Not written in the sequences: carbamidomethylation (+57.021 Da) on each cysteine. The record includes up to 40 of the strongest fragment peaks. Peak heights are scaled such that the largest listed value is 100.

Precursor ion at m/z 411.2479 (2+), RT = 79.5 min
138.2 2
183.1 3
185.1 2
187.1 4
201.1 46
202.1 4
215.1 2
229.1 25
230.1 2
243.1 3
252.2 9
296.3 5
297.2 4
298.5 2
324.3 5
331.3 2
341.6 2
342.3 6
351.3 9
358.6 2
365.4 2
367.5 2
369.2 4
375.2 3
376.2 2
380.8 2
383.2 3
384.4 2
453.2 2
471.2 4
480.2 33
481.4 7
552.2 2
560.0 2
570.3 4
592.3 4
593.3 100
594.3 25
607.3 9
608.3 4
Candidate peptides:
1. DLLEVPK(+8) | 0.98
PTMs: a heavy SILAC label on K7; Elemental formula: C31[13C]6H64N6[15N]2O12; Theoretical neutral mass: 820.4786 Da; Mass error: +3.3 ppm; Bond coverage: 4 of 6; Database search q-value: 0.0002; Protein match: Leiomodin-1 (LMOD1, P29536); Species: Homo sapiens; Observed mass: 820.481 Da
Ion assignments: 201.1 is a2+, 229.1 is b2+, 252.2 is y2+, 324.3 is b3-H2O+, 342.3 is b3+, 351.3 is y3+, 453.2 is b4-H2O+, 471.2 is b4+, 480.2 is y4+, 481.4 is y4+ 13C, 552.2 is b5-H2O+, 570.3 is b5+, 593.3 is y5+, 594.3 is y5+ 13C

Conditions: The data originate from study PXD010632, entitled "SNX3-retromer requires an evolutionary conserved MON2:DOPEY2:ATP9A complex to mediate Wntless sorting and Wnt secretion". Species sampled: Homo sapiens. Digestion of the proteins employed trypsin. Peptides were fragmented with CID and the spectra were recorded on LTQ Orbitrap Velos. Fragment m/z values are accurate only to about 0.5.